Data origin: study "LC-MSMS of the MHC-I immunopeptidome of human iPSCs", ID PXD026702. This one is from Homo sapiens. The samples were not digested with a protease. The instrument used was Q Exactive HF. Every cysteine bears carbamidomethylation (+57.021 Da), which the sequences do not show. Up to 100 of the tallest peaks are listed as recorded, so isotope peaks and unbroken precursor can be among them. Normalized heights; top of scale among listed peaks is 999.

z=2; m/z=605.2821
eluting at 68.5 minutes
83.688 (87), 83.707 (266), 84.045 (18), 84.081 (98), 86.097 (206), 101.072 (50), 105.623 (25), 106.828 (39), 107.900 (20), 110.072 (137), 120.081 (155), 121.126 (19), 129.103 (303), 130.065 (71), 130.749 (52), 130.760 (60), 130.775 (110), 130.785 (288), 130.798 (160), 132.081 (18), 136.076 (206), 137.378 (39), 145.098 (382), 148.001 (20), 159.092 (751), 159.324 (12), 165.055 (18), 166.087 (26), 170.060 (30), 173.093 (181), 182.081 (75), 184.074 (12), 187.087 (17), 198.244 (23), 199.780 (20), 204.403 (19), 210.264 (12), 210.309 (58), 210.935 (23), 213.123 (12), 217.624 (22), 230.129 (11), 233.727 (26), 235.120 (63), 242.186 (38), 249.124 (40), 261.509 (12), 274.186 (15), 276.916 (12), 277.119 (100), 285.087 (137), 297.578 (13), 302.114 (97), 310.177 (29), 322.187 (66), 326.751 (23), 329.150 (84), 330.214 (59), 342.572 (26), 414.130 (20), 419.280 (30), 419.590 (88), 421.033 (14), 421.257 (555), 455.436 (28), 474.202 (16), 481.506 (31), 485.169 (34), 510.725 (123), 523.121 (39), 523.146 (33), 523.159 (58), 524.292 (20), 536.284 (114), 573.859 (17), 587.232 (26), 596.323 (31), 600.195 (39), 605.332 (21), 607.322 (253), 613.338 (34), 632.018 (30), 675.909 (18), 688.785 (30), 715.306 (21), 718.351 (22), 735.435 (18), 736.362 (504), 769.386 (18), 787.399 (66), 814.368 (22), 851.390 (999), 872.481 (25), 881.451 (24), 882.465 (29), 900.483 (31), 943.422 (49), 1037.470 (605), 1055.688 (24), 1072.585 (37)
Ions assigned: immonium E-18 at 84.045, immonium F at 120.081, a2 at 145.098, immonium W at 159.092, y1 at 166.087, b2 at 173.093, int(WD) at 302.114, y2 at 322.187, y3 at 421.257, b4 at 474.202, y8-17^2 at 510.725, y4 at 536.284, y5 at 607.322, y6-18 at 718.351, y6 at 736.362, y7 at 851.390, y8 at 1037.470
Rank 1: TAWDEADVRF
Confidence: 99%
Other possibilities: none close
Modifications: none | Explained intensity: 53% | Cleavages seen: 8 of 9 | Protein's organism: Homo sapiens | Stretches of unproven order: T1-A2